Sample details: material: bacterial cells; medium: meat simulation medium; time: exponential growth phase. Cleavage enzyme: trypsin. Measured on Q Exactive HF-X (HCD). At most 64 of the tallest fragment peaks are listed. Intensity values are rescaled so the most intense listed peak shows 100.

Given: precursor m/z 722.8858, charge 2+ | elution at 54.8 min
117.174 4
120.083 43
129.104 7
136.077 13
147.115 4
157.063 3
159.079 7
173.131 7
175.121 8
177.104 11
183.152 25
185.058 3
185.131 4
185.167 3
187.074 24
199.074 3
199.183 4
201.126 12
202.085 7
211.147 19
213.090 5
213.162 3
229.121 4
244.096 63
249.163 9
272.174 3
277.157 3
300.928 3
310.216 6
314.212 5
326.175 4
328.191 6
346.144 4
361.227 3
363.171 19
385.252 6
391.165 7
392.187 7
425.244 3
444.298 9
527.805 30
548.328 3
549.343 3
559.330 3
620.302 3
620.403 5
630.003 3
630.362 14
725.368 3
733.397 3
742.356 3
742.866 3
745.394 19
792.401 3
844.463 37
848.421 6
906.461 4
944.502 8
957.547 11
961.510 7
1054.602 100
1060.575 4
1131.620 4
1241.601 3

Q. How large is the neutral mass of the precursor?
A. From (m/z − 1.00728) × 2 we get 1443.757 Da.

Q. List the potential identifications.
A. DAGFPIVDADVVAR
Confidence in the match: near certain, 99%

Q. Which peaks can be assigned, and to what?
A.
y1: 175.121
y4: 444.298
y5: 559.330
y6: 630.362
y7: 745.394
y8: 844.463
y9: 957.547
y10: 1054.602
y10 2+: 527.805
b2: 187.074
b3: 244.096
b4: 391.165
a2: 159.079
a4: 363.171
int. PI-CO: 183.152
int. IV-CO: 185.167
int. PI: 211.147
int. IV: 213.162
int. PIV: 310.216
int. IVD: 328.191
int. PIVD: 425.244
imm F: 120.083

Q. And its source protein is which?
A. Dephospho-CoA kinase (coaE, A0AB35FXK6, Leuconostoc gelidum), residues 23 to 36 (other genes whose proteins hold it: 1).

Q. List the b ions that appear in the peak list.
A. b2, b3 and b4.